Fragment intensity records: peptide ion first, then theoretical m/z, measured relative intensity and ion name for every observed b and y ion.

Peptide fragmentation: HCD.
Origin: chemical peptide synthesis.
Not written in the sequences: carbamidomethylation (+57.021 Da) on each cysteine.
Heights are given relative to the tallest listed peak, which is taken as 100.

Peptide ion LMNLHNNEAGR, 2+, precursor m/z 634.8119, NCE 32
m/z=1155.532, intensity=4, assignment=y10;
m/z=1094.505, intensity=1, assignment=b10;
m/z=1024.492, intensity=39, assignment=y9;
m/z=966.446, intensity=4, assignment=b8;
m/z=910.449, intensity=23, assignment=y8;
m/z=837.404, intensity=1, assignment=b7;
m/z=797.365, intensity=100, assignment=y7;
m/z=723.361, intensity=3, assignment=b6;
m/z=660.306, intensity=73, assignment=y6;
m/z=609.318, intensity=7, assignment=b5;
m/z=578.270, intensity=36, assignment=y10^2;
m/z=546.263, intensity=20, assignment=y5;
m/z=512.750, intensity=35, assignment=y9^2;
m/z=472.259, intensity=4, assignment=b4;
m/z=455.728, intensity=13, assignment=y8^2;
m/z=432.220, intensity=6, assignment=y4;
m/z=399.186, intensity=47, assignment=y7^2;
m/z=359.175, intensity=45, assignment=b3;
m/z=303.178, intensity=15, assignment=y3;
m/z=245.132, intensity=24, assignment=b2;
m/z=232.140, intensity=5, assignment=y2;
m/z=175.119, intensity=9, assignment=y1

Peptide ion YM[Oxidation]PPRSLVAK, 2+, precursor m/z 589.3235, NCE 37
m/z=1031.534, intensity=4, assignment=b9;
m/z=960.497, intensity=7, assignment=b8;
m/z=867.541, intensity=100, assignment=y8;
m/z=861.429, intensity=6, assignment=b7;
m/z=770.488, intensity=12, assignment=y7;
m/z=748.345, intensity=1, assignment=b6;
m/z=673.436, intensity=4, assignment=y6;
m/z=507.792, intensity=4, assignment=y9^2;
m/z=434.274, intensity=31, assignment=y8^2;
m/z=431.218, intensity=1, assignment=b7^2;
m/z=385.748, intensity=2, assignment=y7^2;
m/z=317.218, intensity=3, assignment=y3;
m/z=311.106, intensity=8, assignment=b2;
m/z=218.150, intensity=19, assignment=y2;
m/z=147.113, intensity=23, assignment=y1

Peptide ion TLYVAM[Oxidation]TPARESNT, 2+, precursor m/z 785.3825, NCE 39
m/z=1355.626, intensity=2, assignment=y12;
m/z=1192.563, intensity=4, assignment=y11;
m/z=1093.494, intensity=13, assignment=y10;
m/z=1022.457, intensity=7, assignment=y9;
m/z=875.422, intensity=20, assignment=y8;
m/z=796.391, intensity=1, assignment=b7;
m/z=774.374, intensity=56, assignment=y7;
m/z=695.343, intensity=1, assignment=b6;
m/z=677.321, intensity=4, assignment=y6;
m/z=606.284, intensity=5, assignment=y5;
m/z=477.271, intensity=3, assignment=b4;
m/z=378.202, intensity=30, assignment=b3;
m/z=234.108, intensity=2, assignment=y2;
m/z=215.139, intensity=100, assignment=b2;
m/z=120.066, intensity=2, assignment=y1

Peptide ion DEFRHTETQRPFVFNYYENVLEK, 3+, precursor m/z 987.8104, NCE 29
m/z=1343.638, intensity=60, assignment=b21^2;
m/z=1287.096, intensity=80, assignment=b20^2;
m/z=1237.562, intensity=100, assignment=b19^2;
m/z=1180.540, intensity=80, assignment=b18^2;
m/z=1116.019, intensity=40, assignment=b17^2;
m/z=1034.487, intensity=80, assignment=b16^2;
m/z=952.956, intensity=40, assignment=b15^2;
m/z=650.805, intensity=40, assignment=b10^2;
m/z=389.239, intensity=60, assignment=y3;
m/z=276.155, intensity=40, assignment=y2;
m/z=147.113, intensity=60, assignment=y1

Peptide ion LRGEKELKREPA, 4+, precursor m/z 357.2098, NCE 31
m/z=842.473, intensity=19, assignment=y7;
m/z=826.478, intensity=7, assignment=b7;
m/z=620.362, intensity=8, assignment=b10^2;
m/z=600.346, intensity=64, assignment=y5;
m/z=584.352, intensity=40, assignment=b5;
m/z=578.820, intensity=14, assignment=y10^2;
m/z=555.841, intensity=6, assignment=b9^2;
m/z=485.788, intensity=40, assignment=y8^2;
m/z=477.790, intensity=8, assignment=b8^2;
m/z=472.251, intensity=61, assignment=y4;
m/z=456.257, intensity=96, assignment=b4;
m/z=446.261, intensity=17, assignment=b11^3;
m/z=438.249, intensity=100, assignment=y11^3;
m/z=421.740, intensity=36, assignment=y7^2;
m/z=413.910, intensity=72, assignment=b10^3;
m/z=413.743, intensity=25, assignment=b7^2;
m/z=370.896, intensity=42, assignment=b9^3;
m/z=327.214, intensity=24, assignment=b3;
m/z=324.194, intensity=6, assignment=y8^3;
m/z=318.863, intensity=6, assignment=b8^3;
m/z=300.677, intensity=5, assignment=y5^2;
m/z=292.679, intensity=8, assignment=b5^2;
m/z=270.192, intensity=28, assignment=b2;
m/z=187.108, intensity=100, assignment=y2;
m/z=135.600, intensity=4, assignment=b2^2

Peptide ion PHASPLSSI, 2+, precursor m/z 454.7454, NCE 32
m/z=777.389, intensity=21, assignment=b8;
m/z=690.357, intensity=27, assignment=b7;
m/z=603.335, intensity=53, assignment=y6;
m/z=516.303, intensity=5, assignment=y5;
m/z=490.241, intensity=36, assignment=b5;
m/z=393.188, intensity=84, assignment=b4;
m/z=345.682, intensity=4, assignment=b7^2;
m/z=306.156, intensity=27, assignment=b3;
m/z=245.624, intensity=21, assignment=b5^2;
m/z=235.119, intensity=79, assignment=b2;
m/z=219.134, intensity=100, assignment=y2;
m/z=197.098, intensity=1, assignment=b4^2;
m/z=132.102, intensity=79, assignment=y1;
m/z=110.071, intensity=6, assignment=imm. H

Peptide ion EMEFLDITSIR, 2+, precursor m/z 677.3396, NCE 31
m/z=1093.589, intensity=49, assignment=y9;
m/z=964.546, intensity=68, assignment=y8;
m/z=817.478, intensity=69, assignment=y7;
m/z=704.394, intensity=100, assignment=y6;
m/z=589.367, intensity=43, assignment=y5;
m/z=476.283, intensity=35, assignment=y4;
m/z=390.133, intensity=13, assignment=b3;
m/z=375.235, intensity=13, assignment=y3;
m/z=288.203, intensity=4, assignment=y2;
m/z=261.090, intensity=23, assignment=b2;
m/z=175.119, intensity=16, assignment=y1

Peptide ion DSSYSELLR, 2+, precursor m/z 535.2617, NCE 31
m/z=867.457, intensity=57, assignment=y7;
m/z=780.425, intensity=52, assignment=y6;
m/z=617.362, intensity=100, assignment=y5;
m/z=530.330, intensity=19, assignment=y4;
m/z=401.287, intensity=14, assignment=y3;
m/z=390.716, intensity=3, assignment=y6^2;
m/z=290.098, intensity=4, assignment=b3;
m/z=288.203, intensity=8, assignment=y2;
m/z=203.066, intensity=16, assignment=b2;
m/z=175.119, intensity=12, assignment=y1

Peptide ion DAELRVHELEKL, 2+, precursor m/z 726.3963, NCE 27
m/z=1192.596, intensity=31, assignment=b10;
m/z=1063.553, intensity=18, assignment=b9;
m/z=1023.595, intensity=2, assignment=y8;
m/z=950.469, intensity=21, assignment=b8;
m/z=867.493, intensity=2, assignment=y7;
m/z=821.426, intensity=15, assignment=b7;
m/z=768.425, intensity=5, assignment=y6;
m/z=684.367, intensity=8, assignment=b6;
m/z=668.883, intensity=27, assignment=y11^2;
m/z=660.849, intensity=100, assignment=b11^2;
m/z=633.364, intensity=4, assignment=y10^2;
m/z=631.366, intensity=7, assignment=y5;
m/z=596.801, intensity=66, assignment=b10^2;
m/z=585.299, intensity=6, assignment=b5;
m/z=568.843, intensity=15, assignment=y9^2;
m/z=532.280, intensity=21, assignment=b9^2;
m/z=502.324, intensity=10, assignment=y4;
m/z=475.738, intensity=25, assignment=b8^2;
m/z=411.217, intensity=4, assignment=b7^2;
m/z=389.239, intensity=13, assignment=y3;
m/z=316.114, intensity=6, assignment=b3;
m/z=260.197, intensity=41, assignment=y2;
m/z=187.071, intensity=4, assignment=b2;
m/z=132.102, intensity=2, assignment=y1